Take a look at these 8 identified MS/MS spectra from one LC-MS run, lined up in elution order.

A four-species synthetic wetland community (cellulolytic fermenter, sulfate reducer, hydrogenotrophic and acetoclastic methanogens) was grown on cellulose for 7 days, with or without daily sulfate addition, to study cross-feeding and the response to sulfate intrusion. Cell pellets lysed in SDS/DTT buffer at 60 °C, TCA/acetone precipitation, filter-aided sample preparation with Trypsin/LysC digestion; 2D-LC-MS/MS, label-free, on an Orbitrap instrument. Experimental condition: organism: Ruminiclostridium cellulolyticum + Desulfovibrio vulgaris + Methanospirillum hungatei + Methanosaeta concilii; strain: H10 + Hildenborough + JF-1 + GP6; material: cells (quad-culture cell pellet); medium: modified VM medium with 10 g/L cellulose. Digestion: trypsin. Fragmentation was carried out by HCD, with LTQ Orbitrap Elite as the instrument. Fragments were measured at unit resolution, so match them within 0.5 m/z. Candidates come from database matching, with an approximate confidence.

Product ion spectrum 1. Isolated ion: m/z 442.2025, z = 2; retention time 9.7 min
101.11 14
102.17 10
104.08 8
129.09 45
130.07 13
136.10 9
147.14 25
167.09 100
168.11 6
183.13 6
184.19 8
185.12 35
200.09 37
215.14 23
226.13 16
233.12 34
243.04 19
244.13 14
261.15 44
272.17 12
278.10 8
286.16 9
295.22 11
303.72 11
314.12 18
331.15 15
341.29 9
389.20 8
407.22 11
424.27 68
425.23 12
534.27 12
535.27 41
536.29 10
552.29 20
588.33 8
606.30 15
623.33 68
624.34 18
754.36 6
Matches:
  EMAQYNK (99%)
Theoretical neutral mass: 882.3906 Da
Intensity explained: 56%
Organism: Ruminiclostridium cellulolyticum
Observed mass: 882.390 Da
Fragment annotation: 147.14 y_1, 424.27 y_3, 552.29 y_4, 623.33 y_5, 754.36 y_6, 129.09 y_1-H2O, 407.22 y_3-NH3, 534.27 y_4-H2O, 535.27 y_4-NH3, 243.04 b_2-H2O, 314.12 b_3-H2O, 233.12 a_2, 261.15 y_2 or b_2, 606.30 y_5-NH3 or b_5-NH3, 104.08 immonium M, 136.10 immonium Y, 425.23 y_3 isotope, 536.29 y_4-NH3 isotope, 624.34 y_5 isotope

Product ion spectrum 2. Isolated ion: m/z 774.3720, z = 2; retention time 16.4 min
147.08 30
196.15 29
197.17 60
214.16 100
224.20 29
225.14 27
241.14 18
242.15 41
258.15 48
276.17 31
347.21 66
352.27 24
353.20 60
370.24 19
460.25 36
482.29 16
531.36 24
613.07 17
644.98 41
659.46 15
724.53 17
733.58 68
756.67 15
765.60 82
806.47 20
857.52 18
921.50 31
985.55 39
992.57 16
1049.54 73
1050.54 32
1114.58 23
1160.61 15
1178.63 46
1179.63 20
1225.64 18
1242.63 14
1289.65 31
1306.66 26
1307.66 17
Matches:
  QIQEGADM[Oxidation]QALAEK (99%)
Theoretical neutral mass: 1546.7297 Da
Intensity explained: 68%
Organism: Ruminiclostridium cellulolyticum
Observed mass: 1546.729 Da
Fragment annotation: 147.08 y_1, 276.17 y_2, 347.21 y_3, 460.25 y_4, 531.36 y_5, 659.46 y_6, 806.47 y_7, 921.50 y_8, 992.57 y_9, 1049.54 y_10, 1178.63 y_11, 1306.66 y_12, 242.15 b_2, 370.24 b_3, 258.15 y_2-H2O, 1160.61 y_11-H2O, 224.20 b_2-H2O, 352.27 b_3-H2O, 353.20 b_3-NH3, 482.29 b_4-NH3, 214.16 a_2, 765.60 p-H2O++, 1050.54 y_10 isotope, 1179.63 y_11 isotope, 1307.66 y_12 isotope

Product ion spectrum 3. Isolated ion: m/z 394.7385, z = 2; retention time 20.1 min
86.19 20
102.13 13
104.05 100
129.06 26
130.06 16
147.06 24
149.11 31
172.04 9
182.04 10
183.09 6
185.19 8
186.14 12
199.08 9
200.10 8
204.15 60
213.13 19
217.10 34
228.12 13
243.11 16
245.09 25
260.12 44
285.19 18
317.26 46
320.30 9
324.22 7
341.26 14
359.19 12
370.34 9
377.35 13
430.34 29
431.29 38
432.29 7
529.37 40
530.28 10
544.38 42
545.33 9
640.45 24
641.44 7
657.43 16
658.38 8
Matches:
  MQVLIGK (90%)
Theoretical neutral mass: 787.4626 Da
Intensity explained: 47%
Observed mass: 787.462 Da
Fragment annotation: 147.06 y_1, 204.15 y_2, 317.26 y_3, 430.34 y_4, 529.37 y_5, 657.43 y_6, 260.12 b_2, 359.19 b_3, 129.06 y_1-H2O, 186.14 y_2-H2O, 640.45 y_6-NH3, 243.11 b_2-NH3, 341.26 b_3-H2O, 86.19 immonium L/I, 530.28 y_5 isotope, 641.44 y_6-NH3 isotope, 658.38 y_6 isotope

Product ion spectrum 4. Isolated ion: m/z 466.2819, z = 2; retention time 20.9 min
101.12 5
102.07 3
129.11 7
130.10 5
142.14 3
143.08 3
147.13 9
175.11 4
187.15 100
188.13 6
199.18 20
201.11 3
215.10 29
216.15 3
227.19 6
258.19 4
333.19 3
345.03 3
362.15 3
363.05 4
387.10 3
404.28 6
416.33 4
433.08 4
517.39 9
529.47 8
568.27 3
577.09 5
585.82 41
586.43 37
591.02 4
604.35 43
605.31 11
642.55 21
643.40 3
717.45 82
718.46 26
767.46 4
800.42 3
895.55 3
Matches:
  TIISTIQR (99%)
Theoretical neutral mass: 930.5498 Da
Intensity explained: 57%
Organism: Ruminiclostridium cellulolyticum
Observed mass: 930.549 Da
Fragment annotation: 175.11 y_1, 416.33 y_3, 517.39 y_4, 604.35 y_5, 717.45 y_6, 215.10 b_2, 187.15 a_2, 605.31 y_5 isotope, 718.46 y_6 isotope

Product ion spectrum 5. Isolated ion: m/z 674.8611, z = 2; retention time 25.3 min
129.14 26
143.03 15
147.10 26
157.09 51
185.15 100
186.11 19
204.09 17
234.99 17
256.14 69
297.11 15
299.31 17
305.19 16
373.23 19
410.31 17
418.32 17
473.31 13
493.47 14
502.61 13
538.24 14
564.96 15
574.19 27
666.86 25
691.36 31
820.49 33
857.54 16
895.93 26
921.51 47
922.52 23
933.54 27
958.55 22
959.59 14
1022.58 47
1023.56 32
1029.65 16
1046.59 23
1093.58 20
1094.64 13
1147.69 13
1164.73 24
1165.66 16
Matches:
  IAAATTEAM[Oxidation]NLVK (99%)
Theoretical neutral mass: 1347.7068 Da
Intensity explained: 61%
Organism: Methanothrix soehngenii
Observed mass: 1347.708 Da
Fragment annotation: 147.10 y_1, 473.31 y_4, 691.36 y_6, 820.49 y_7, 921.51 y_8, 1022.58 y_9, 1093.58 y_10, 1164.73 y_11, 185.15 b_2, 256.14 b_3, 129.14 y_1-H2O, 1147.69 y_11-NH3, 410.31 b_5-H2O, 157.09 a_2, 299.31 a_4, 922.52 y_8 isotope, 1023.56 y_9 isotope, 1094.64 y_10 isotope, 1165.66 y_11 isotope

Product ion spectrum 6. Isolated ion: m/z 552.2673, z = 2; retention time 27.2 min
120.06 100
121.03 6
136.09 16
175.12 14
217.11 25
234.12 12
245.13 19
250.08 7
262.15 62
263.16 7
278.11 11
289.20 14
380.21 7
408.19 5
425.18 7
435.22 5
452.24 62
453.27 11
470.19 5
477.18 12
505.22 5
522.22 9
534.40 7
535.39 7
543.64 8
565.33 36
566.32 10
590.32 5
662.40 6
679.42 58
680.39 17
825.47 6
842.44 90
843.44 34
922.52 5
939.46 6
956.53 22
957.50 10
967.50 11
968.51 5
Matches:
  FNYNIYNR (99%)
Theoretical neutral mass: 1102.5196 Da
Intensity explained: 69%
Organism: Ruminiclostridium cellulolyticum
Observed mass: 1102.520 Da
Fragment annotation: 175.12 y_1, 289.20 y_2, 452.24 y_3, 565.33 y_4, 679.42 y_5, 842.44 y_6, 956.53 y_7, 262.15 b_2, 425.18 b_3, 435.22 y_3-NH3, 662.40 y_5-NH3, 825.47 y_6-NH3, 939.46 y_7-NH3, 245.13 b_2-NH3, 408.19 b_3-NH3, 522.22 b_4-NH3, 234.12 a_2, 136.09 immonium Y, 453.27 y_3 isotope, 566.32 y_4 isotope, 680.39 y_5 isotope, 843.44 y_6 isotope, 957.50 y_7 isotope

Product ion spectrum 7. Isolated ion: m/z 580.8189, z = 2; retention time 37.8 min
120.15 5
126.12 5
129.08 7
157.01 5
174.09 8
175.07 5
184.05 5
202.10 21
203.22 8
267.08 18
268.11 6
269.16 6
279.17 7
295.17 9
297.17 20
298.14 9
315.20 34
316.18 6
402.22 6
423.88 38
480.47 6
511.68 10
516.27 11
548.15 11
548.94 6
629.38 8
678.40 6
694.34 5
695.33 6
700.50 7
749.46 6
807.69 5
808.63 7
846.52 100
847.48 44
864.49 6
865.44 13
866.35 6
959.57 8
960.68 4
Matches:
  NSLPAFEALAK (99%)
Theoretical neutral mass: 1159.6237 Da
Intensity explained: 63%
Organism: Ruminiclostridium cellulolyticum
Observed mass: 1159.623 Da
Fragment annotation: 402.22 y_4, 678.40 y_6, 749.46 y_7, 846.52 y_8, 423.88 y_8++, 959.57 y_9, 480.47 y_9++, 202.10 b_2, 315.20 b_3, 129.08 y_1-H2O, 184.05 b_2-H2O, 297.17 b_3-H2O, 174.09 a_2, 120.15 immonium F, 847.48 y_8 isotope, 960.68 y_9 isotope

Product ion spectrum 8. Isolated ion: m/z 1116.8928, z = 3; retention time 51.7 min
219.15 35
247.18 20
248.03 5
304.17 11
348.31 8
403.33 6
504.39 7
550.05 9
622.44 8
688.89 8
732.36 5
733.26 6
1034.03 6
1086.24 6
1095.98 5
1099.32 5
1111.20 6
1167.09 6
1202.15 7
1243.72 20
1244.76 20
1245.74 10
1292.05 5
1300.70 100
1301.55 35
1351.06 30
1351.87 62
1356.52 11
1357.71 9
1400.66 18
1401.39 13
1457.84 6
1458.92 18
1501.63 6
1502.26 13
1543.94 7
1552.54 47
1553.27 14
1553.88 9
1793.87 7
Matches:
  FVTSDVTPVAYFVEGHNEIPLTEDLNQVSK (90%)
Theoretical neutral mass: 3347.6562 Da
Intensity explained: 32%
Organism: Ruminiclostridium cellulolyticum
Observed mass: 3347.657 Da
Fragment annotation: 1243.72 y_11, 622.44 y_11++, 1356.52 y_12, 1793.87 y_16, 1202.15 y_21++, 1351.06 y_24++, 1400.66 y_25++, 1457.84 y_26++, 1501.63 y_27++, 247.18 b_2, 348.31 b_3, 550.05 b_5, 732.36 b_7-H2O, 219.15 a_2, 1111.20 p-H2O+++, 1357.71 y_12 isotope